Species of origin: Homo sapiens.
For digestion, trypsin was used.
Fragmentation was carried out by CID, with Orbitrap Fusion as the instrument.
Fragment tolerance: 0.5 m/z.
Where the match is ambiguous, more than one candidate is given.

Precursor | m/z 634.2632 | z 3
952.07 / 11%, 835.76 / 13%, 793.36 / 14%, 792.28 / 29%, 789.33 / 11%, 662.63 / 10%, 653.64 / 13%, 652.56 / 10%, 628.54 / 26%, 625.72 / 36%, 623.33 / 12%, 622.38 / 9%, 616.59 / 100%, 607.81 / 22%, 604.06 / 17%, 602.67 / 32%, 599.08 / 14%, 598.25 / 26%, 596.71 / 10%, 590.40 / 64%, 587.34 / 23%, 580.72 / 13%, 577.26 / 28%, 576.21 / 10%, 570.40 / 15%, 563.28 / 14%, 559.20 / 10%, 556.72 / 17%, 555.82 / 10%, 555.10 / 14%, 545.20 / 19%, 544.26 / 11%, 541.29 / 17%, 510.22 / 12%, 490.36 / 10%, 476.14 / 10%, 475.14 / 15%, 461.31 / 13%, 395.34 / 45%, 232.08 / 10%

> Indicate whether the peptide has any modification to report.
The answer is yes: a TMT 6/10/11-plex tag on the N-terminus, carbamidomethylation on C6 and carbamidomethylation on C7.

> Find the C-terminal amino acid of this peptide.
That is arginine (R).

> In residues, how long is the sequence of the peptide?
Length: 14 residues.

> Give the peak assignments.
y2 +GR 232.08, y4 +EE 490.36, y5 +S 577.26, y7 +SQ 792.28, y9^2 +C[Carbamidomethyl]C[Carbamidomethyl] 556.72, b3 +[TMT6plex]-YGH 587.34, b5 +SD 789.33, b5^2 395.34, b6^2 +C[Carbamidomethyl] 475.14, b7^2 +C[Carbamidomethyl] 555.10, b9^2 +SQ 662.63, b12^2 +SEE 835.76, y5-H2O or a3 559.20, parent-H2O^3 628.54, y7 13C 793.36

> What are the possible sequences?
[TMT6plex]-YGHSDC[Carbamidomethyl]C[Carbamidomethyl]SQSEEGR
Assignment confidence: secure, 99%
Also possible: n/a

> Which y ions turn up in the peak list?
y2, y4, y5, y7 and y9.

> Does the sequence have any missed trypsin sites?
None were missed.